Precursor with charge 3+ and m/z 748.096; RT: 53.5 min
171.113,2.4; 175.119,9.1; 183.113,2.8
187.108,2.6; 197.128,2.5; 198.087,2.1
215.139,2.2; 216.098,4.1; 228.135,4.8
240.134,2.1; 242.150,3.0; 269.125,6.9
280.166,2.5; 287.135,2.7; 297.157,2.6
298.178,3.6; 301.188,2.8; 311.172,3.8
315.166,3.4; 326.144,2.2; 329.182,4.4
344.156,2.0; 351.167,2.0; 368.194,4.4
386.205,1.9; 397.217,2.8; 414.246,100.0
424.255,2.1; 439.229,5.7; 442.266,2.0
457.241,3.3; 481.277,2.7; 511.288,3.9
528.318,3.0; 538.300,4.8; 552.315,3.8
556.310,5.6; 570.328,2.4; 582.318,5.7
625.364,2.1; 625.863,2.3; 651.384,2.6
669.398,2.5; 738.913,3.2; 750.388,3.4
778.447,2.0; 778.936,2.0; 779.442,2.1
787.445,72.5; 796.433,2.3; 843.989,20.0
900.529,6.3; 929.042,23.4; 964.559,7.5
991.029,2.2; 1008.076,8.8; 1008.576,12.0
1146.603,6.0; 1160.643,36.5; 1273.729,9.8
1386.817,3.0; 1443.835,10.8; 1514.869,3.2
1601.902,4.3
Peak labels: 175.119 -> y1 +R | 414.246 -> y4 +PAA | 796.433 -> y8 | 582.318 -> y12++ | 738.913 -> y15++ +SLL | 787.445 -> y16++ +P | 843.989 -> y17++ +L | 900.529 -> y18++ +L | 929.042 -> y19++ +G | 964.559 -> y20++ +A | 1008.076 -> y21++ +S | 228.135 -> b3 +GAV | 315.166 -> b4 +S | 386.205 -> b5 +A | 556.310 -> b7 +GL | 669.398 -> b8 +L | 397.217 -> y4-NH3 | 1146.603 -> y12-NH3 | 778.447 -> y16-H2O++ | 778.936 -> y16-NH3++ | 297.157 -> b4-H2O | 368.194 -> b5-H2O | 538.300 -> b7-H2O | 651.384 -> b8-H2O | 528.318 -> a7 | 171.113 -> internal AV | 187.108 -> internal VS | 197.128 -> internal PV | 198.087 -> internal SAG-H2O | 216.098 -> internal SAG | 240.134 -> internal PAA | 242.150 -> internal AGL | 280.166 -> internal LPS-H2O | 298.178 -> internal LPS | 329.182 -> internal AVSA | 779.442 -> y16-NH3++ isotope | 1008.576 -> y21++ isotope
Possible peptides:
- GAVSAGLLPSLLPGGRPVADPAAR (90%)
PTMs: none; Chemical formula: C99H168N30O29; Calculated monoisotopic mass: 2241.2593 Da; Matched intensity: 73%; Backbone bonds with an ion: 11 of 23; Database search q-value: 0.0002; Observed mass: 2241.266 Da; Order not fixed by the main ion series: G1-V3, S10-L12, P13-R16, P17-D20, P21-A23

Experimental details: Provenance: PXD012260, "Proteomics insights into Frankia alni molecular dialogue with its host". Sample species: Frankia alni ACN14a. Sample conditions: strain: ACN14a. The peptides come from proteins digested with trypsin. Mass spectrometer used: Q Exactive.